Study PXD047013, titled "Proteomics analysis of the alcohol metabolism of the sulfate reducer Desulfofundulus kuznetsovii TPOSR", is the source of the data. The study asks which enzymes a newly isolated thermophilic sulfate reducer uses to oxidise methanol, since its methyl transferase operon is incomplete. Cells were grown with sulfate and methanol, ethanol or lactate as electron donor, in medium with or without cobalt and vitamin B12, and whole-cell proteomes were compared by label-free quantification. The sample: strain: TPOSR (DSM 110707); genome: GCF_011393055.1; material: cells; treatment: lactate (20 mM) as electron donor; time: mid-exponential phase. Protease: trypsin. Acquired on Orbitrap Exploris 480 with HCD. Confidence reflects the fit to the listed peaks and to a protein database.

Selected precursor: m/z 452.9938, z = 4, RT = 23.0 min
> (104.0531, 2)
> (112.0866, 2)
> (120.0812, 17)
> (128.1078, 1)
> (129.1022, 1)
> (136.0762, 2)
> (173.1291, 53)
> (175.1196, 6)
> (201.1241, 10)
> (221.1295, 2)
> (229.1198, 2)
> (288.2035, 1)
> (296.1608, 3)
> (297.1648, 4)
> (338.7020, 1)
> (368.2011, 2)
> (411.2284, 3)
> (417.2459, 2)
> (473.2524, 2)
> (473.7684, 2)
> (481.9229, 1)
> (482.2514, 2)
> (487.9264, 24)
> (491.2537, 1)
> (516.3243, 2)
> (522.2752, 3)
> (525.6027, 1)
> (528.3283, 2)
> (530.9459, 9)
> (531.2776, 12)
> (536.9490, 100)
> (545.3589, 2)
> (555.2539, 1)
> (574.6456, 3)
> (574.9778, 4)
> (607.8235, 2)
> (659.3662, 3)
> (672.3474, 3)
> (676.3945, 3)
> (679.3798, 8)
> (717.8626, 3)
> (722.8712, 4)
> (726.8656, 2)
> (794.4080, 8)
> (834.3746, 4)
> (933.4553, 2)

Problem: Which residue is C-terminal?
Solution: Arginine, written R.

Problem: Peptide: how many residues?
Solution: Number of residues: 15.

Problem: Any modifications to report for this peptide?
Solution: No.

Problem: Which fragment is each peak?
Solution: y1+ +R at 175.12; y4+ +TLR at 545.36; y5+ +M at 676.39; y5++ at 338.70; y8++ +NGV at 473.77; y10+++ +RE at 411.23; y12+++ +TE at 487.93; y13+++ +F at 536.95; y14+++ +L at 574.65; b2+ +SL at 201.12; y4-NH3+ at 528.33; y5-NH3+ at 659.37; y10-NH3++ at 607.82; y11-NH3++ at 672.35; y12-NH3++ at 722.87; a2+ at 173.13; int. LFTE at 491.25; imm(M) at 104.05; imm(R-NH3) at 112.09; imm(F) at 120.08; y14+++ M+1 at 574.98

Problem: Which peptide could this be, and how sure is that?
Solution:
1. SLFTERENGVMTLRR (confidence 0.99)

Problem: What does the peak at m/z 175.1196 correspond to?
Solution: That peak, m/z 175.1196, is y1+: the last residue (R), charge 1+.

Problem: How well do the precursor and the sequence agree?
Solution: The theoretical m/z is 452.9914, which gives an error of +5.4 ppm.

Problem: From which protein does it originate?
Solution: Orotate phosphoribosyltransferase (pyrE, A0A1M6BSU9, Desulfofundulus thermosubterraneus), residues 90 to 104.